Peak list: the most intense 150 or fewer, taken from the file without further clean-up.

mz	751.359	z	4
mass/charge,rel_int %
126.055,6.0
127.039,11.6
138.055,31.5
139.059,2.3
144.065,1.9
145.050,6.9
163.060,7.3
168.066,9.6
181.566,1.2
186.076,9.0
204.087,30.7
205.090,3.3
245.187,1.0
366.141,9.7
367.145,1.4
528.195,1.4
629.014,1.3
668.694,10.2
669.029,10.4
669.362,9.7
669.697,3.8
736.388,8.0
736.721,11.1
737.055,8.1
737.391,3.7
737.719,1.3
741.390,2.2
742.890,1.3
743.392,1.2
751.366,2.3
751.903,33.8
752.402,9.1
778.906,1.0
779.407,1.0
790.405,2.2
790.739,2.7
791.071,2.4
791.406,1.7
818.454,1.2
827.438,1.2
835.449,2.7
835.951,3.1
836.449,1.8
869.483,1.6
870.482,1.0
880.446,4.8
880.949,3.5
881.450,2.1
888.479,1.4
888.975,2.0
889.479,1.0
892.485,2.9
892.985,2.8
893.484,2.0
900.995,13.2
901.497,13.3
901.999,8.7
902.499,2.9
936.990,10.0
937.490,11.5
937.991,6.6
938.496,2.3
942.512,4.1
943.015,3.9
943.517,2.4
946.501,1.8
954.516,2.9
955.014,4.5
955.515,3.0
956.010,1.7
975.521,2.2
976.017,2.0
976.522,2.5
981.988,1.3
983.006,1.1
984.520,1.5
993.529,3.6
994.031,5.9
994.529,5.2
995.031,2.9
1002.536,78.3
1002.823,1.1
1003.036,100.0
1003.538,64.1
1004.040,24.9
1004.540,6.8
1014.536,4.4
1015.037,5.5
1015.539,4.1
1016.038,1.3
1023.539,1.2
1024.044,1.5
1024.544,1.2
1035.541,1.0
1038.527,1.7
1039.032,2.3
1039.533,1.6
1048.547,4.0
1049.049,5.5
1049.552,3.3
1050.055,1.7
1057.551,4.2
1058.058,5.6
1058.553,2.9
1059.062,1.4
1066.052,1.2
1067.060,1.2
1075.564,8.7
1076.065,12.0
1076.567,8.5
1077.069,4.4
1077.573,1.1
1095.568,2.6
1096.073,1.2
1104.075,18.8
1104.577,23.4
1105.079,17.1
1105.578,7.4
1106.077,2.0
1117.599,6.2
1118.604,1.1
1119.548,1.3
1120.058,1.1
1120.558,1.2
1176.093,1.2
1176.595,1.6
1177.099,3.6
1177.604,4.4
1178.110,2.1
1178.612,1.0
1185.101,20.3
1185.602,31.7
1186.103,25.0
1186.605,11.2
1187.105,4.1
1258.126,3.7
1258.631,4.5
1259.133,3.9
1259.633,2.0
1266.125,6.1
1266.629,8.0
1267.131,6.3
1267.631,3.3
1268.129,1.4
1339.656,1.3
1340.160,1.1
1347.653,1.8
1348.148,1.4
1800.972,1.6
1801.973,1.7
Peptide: LDRNLEKN[+1200.4280]STKQEIL isolated at M+1 (probable, 90%)
Formula: C122H209N25O61 | Monoisotopic mass: 3000.4021 Da | Explained intensity: 71% | Protein match: Prosaposin (PSAP, P07602) | Residues: 419-433 | Order taken from the database: L1-E6, N8-E13
Ion assignments:
m/z 245.187: y2
m/z 741.390: b6
m/z 869.483: b7
m/z 778.906: b13^2
m/z 835.449: b14^2
m/z 138.055: ox HexNAc fragment
m/z 144.065: ox HexNAc fragment
m/z 168.066: ox HexNAc-2H2O
m/z 186.076: ox HexNAc-H2O
m/z 204.087: ox HexNAc
m/z 366.141: ox HexHexNAc
m/z 528.195: ox Hex2HexNAc
m/z 668.694: Y1^3
m/z 736.388: Y2^3
m/z 790.405: Y3^3
m/z 900.995: Y0^2
m/z 1002.536: Y1^2
m/z 1075.564: Y1+Fuc^2
m/z 1104.075: Y2^2
m/z 1177.099: Y2+Fuc^2
m/z 1185.101: Y3^2
m/z 1266.125: Y4^2
m/z 1800.972: Y0
m/z 139.059: ox HexNAc fragment+i
m/z 205.090: ox HexNAc+i
m/z 367.145: ox HexHexNAc+i
m/z 669.029: Y1^3+i
m/z 669.362: Y1^3+2i
m/z 669.697: Y1^3+3i
m/z 736.721: Y2^3+i
m/z 737.055: Y2^3+2i
m/z 737.391: Y2^3+3i
m/z 779.407: b13^2+i
m/z 790.739: Y3^3+i
m/z 791.071: Y3^3+2i
m/z 791.406: Y3^3+3i
m/z 835.951: b14^2+i
m/z 836.449: b14^2+2i
m/z 870.482: b7+i
m/z 901.497: Y0^2+i
m/z 901.999: Y0^2+2i
m/z 902.499: Y0^2+3i
m/z 1003.036: Y1^2+i
m/z 1003.538: Y1^2+2i
m/z 1004.040: Y1^2+3i
m/z 1076.065: Y1+Fuc^2+i
m/z 1076.567: Y1+Fuc^2+2i
m/z 1077.069: Y1+Fuc^2+3i
m/z 1104.577: Y2^2+i
m/z 1105.079: Y2^2+2i
m/z 1105.578: Y2^2+3i
m/z 1177.604: Y2+Fuc^2+i
m/z 1178.110: Y2+Fuc^2+2i
m/z 1178.612: Y2+Fuc^2+3i
m/z 1185.602: Y3^2+i
m/z 1186.103: Y3^2+2i
m/z 1186.605: Y3^2+3i
m/z 1266.629: Y4^2+i
m/z 1267.131: Y4^2+2i
m/z 1267.631: Y4^2+3i
m/z 1801.973: Y0+i

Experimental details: The sample analysed here came from Homo sapiens. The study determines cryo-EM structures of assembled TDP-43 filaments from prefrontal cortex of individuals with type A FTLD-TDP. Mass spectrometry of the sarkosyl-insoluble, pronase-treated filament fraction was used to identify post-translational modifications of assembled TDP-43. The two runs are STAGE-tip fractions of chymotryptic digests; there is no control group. Proteolysis was carried out with chymotrypsin. Recorded with HCD fragmentation (instrument: Orbitrap Eclipse).